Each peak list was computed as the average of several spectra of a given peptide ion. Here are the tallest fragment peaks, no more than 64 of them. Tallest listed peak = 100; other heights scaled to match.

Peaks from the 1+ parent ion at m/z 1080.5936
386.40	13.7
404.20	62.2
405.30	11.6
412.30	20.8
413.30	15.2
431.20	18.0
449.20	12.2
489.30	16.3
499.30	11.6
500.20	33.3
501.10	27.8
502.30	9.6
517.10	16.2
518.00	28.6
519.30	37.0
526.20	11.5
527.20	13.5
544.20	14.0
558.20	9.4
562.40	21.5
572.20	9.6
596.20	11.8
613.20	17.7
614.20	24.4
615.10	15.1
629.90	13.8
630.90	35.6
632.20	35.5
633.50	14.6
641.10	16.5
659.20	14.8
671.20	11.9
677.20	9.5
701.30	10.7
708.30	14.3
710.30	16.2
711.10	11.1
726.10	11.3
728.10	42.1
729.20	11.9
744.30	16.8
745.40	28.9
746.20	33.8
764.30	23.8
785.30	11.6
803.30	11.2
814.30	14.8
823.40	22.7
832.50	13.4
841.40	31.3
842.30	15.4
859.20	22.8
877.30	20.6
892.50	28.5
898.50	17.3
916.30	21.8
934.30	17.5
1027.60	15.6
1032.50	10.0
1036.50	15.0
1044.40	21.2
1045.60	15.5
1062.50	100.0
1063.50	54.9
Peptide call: STFLLDSLGK
Confidence: very strong
Runners-up: n/a
PTMs: none; Molecular formula: C49H81N11O16; Intensity explained: 37%; Protein: Metalloprotease PmbA (pmbA, P0AFK0); Position in protein: 273-282; Species: Escherichia coli; Stretches of unproven order: S1-T2
Interpreted peaks: 404.20 is y4, 405.30 is y4 isotope, 449.20 is b4, 519.30 is y5, 544.20 is b5-H2O, 562.40 is b5, 632.20 is y6, 659.20 is b6-H2O, 677.20 is b6, 745.40 is y7, 746.20 is b7-H2O, 764.30 is b7, 877.30 is b8, 892.50 is y8, 916.30 is b9-H2O, 934.30 is b9, 1062.50 is precursor-H2O

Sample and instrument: Organism of origin: Escherichia coli. The experiment used CID for fragmentation. Fragment m/z values are accurate only to about 0.5.